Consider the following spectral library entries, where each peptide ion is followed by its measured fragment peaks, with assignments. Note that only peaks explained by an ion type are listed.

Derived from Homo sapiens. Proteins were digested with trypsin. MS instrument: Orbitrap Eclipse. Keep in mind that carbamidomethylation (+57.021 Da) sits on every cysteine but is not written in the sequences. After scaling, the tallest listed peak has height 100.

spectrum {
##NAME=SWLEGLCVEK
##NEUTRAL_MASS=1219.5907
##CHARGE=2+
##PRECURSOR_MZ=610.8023
#Product m/z	Relative intensity	assignment
86.096	33.95	imm. L/I
129.102	42.81	y1-H2O
147.112	27.35	y1
159.091	12.68	imm. W
246.123	57.12	a2
274.118	40.54	b2
535.260	14.06	y4
705.365	29.19	y6
816.401	100.00	y7-H2O
834.402	43.56	y7
947.483	71.25	y8
}
Reliability: 99%

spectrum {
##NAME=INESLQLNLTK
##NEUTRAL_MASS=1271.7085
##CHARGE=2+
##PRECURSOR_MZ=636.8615
#Product m/z	Relative intensity	assignment
228.135	75.39	b2
242.152	19.79	internal-LQ
244.094	26.68	internal-NE
357.179	29.35	b3
475.287	25.94	y4
588.376	37.37	y5
716.438	51.39	y6
829.521	63.53	y7
916.553	100.00	y8
1045.595	98.53	y9
1159.643	55.52	y10
}
Reliability: 99%